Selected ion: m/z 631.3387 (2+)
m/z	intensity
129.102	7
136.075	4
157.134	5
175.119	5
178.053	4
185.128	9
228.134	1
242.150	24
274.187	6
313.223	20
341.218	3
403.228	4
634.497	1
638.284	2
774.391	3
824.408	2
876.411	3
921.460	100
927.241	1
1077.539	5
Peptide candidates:
  LAGVPC(cam)QVYVR | 99%
Elemental formula: C56H92N16O15S | Theoretical neutral mass: 1260.6649 Da | Precursor error: -1.6 ppm | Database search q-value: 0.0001 | Organism: Escherichia coli | Order not fixed by the main ion series: L1-A2, C6-Y9
Fragment matches:
- y1, 175.119
- y2, 274.187
- y6, 824.408
- y7, 921.460
- b2, 185.128
- b3, 242.150
- b4, 341.218
- a2, 157.134
- a4, 313.223
- QV internal, 228.134
- Y immonium, 136.075

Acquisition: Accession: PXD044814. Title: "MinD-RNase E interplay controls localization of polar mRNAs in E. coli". The specimen is from Escherichia coli. Experimental condition: strain: chi1488 (minicell-producing); material: minicells (cell poles); extract: anti-GFP pull-down of MS2-GFP-bound RNA, on-bead tryptic digest. The digest was prepared with trypsin. Instrument for these spectra: Q Exactive Plus. These are deconvoluted peaks, so an ion of higher charge, the precursor included, can appear at its 1+ m/z.